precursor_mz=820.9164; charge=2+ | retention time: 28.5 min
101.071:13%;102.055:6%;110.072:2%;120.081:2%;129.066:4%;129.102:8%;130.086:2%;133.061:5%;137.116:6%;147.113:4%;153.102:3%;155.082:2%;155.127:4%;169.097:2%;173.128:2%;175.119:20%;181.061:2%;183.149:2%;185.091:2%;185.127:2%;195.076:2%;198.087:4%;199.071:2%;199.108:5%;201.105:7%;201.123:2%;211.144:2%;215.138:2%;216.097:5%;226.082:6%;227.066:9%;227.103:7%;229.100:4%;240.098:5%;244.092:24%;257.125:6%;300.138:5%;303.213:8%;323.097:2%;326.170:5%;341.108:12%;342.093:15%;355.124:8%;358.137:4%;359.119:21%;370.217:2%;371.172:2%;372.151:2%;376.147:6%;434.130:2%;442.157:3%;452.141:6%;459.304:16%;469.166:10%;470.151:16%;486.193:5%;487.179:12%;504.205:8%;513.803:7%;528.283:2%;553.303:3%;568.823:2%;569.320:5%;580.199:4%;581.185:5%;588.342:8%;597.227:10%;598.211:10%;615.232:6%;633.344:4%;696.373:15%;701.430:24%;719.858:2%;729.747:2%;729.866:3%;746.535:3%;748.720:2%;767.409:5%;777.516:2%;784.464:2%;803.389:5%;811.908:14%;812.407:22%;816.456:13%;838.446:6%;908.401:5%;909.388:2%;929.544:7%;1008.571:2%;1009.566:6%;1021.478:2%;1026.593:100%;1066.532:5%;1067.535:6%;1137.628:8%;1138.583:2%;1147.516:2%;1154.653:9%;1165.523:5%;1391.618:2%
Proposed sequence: QDDQQPLDLEGVKR
Estimated confidence: 0.99
Chemical formula: C68H113N21O26
Calculated monoisotopic mass: 1639.8166 Da
Share of listed intensity explained: 66%
Cleavages seen: 11 of 13
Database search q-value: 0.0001
Taxon: Homo sapiens
Measured neutral mass: 1639.818 Da
Peak assignments: 101.071 [a(1)+] | 102.055 [imm(E)] | 175.119 [y(1)+] | 183.149 [internal-PL-CO] | 211.144 [internal-PL] | 216.097 [a(2)+] | 226.082 [b(2)-H2O+] | 227.066 [b(2)-NH3+] | 244.092 [b(2)+] | 257.125 [internal-QQ] | 303.213 [y(2)+] | 326.170 [internal-PLD] | 341.108 [b(3)-H2O+] | 342.093 [b(3)-NH3+] | 359.119 [b(3)+] | 372.151 [internal-DQQ] | 459.304 [y(4)+] | 469.166 [b(4)-H2O+] | 470.151 [b(4)-NH3+] | 487.179 [b(4)+] | 513.803 [y(9)++] | 568.823 [y(10)-H2O++] | 569.320 [y(10)-NH3++] | 588.342 [y(5)+] | 597.227 [b(5)-H2O+] | 598.211 [b(5)-NH3+] | 615.232 [b(5)+] | 633.344 [y(11)-NH3++] | 701.430 [y(6)+] | 811.908 [precursor-H2O++] | 812.407 [precursor-NH3++] | 816.456 [y(7)+] | 929.544 [y(8)+] | 1009.566 [y(9)-NH3+] | 1026.593 [y(9)+] | 1137.628 [y(10)-NH3+] | 1154.653 [y(10)+]

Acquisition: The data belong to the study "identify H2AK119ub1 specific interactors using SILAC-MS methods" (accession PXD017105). Source species: Homo sapiens. The sample: strain: HEK293T; material: nuclear extract pull-down; extract: mononucleosome pull-down, in-gel digest; bait: H2AK119ub1 mononucleosome and unmodified H2A mononucleosome mixed. Cleavage enzyme: trypsin. The instrument was Q Exactive, and the fragmentation method was HCD.